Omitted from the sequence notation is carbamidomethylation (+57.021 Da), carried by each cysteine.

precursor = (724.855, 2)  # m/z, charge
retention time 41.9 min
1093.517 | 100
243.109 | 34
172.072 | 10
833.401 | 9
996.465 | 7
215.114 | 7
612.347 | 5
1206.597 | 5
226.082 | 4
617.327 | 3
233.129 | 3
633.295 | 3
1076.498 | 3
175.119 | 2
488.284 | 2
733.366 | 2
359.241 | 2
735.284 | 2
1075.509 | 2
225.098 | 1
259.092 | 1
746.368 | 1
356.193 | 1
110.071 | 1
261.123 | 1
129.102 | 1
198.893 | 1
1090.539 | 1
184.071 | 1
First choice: NGAIPYSEEEIAR 99%
PTMs: none; Theoretical neutral mass: 1447.6943 Da; Explained intensity: 93%; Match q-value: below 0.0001; Protein: UDP-N-acetylmuramyl-tripeptide synthetase (murE, A0AAE6IR27); Position in protein: 540-552; Neutral mass: 1447.695 Da; Order taken from the database: N1-G2, I11-A12
Ion assignments:
172.072: b2
175.119: y1
215.114: a3
225.098: b3-H2O
226.082: b3-NH3
233.129: int. PY-CO
243.109: b3
259.092: int. EE
261.123: int. PY
356.193: b4
359.241: y3
488.284: y4
617.327: y5
735.284: int. PYSEEE
746.368: y6
833.401: y7
996.465: y8
1075.509: y9-H2O
1076.498: y9-NH3
1093.517: y9
1206.597: y10

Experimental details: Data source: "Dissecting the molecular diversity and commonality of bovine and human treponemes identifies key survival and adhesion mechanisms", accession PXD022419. Conditions of this sample: organism: Treponema phagedenis; material: cell pellet. Enzyme: trypsin. Measured on Q Exactive.